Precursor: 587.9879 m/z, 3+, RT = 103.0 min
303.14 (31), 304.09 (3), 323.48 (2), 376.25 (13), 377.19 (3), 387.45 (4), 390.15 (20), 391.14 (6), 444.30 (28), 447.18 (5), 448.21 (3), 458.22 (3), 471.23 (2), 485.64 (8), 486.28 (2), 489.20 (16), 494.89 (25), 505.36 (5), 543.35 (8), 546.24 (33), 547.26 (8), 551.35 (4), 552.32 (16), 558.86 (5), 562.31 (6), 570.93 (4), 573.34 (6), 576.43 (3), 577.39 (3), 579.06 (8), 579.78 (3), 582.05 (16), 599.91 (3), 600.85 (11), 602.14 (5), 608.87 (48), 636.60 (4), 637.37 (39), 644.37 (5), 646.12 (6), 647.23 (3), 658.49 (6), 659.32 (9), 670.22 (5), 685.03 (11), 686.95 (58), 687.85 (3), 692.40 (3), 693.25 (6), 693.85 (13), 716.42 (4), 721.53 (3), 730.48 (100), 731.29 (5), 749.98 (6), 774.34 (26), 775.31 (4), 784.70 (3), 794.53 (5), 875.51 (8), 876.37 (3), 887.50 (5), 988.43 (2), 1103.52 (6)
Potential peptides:
- (+229.16)-SDTLQITDLGVSGAR (prob. 99%)
Modified residues: a TMT 6/10/11-plex tag on the N-terminus; Chemical formula: C71[13C]4H129N20[15N]O27; Calculated mass: 1760.9471 Da; Precursor error: -3.0 ppm; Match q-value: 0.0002; Measured neutral mass: 1760.942 Da; Order taken from the database: S1-L4, Q5-I6, T7-D8, G13-R15
Annotated peaks:
303.14  y3
390.15  y4
489.20  y5
546.24  y6
659.32  y7
875.51  y9
558.86  y11 2+
887.50  b6
444.30  b6 2+
1103.52  b8
552.32  b8 2+
608.87  b9 2+
637.37  b10 2+
686.95  b11 2+
730.48  b12 2+
471.23  y5-H2O
494.89  y10 2+ or b7 2+
774.34  y8 or b5
582.05  precursor-H2O 3+
391.14  y4 isotope
547.26  y6 isotope
876.37  y9 isotope

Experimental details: The specimen is from Homo sapiens. Digest: trypsin. Spectra were recorded on Orbitrap Fusion using CID fragmentation. Low-resolution MS/MS; allow 0.5 m/z on fragment masses.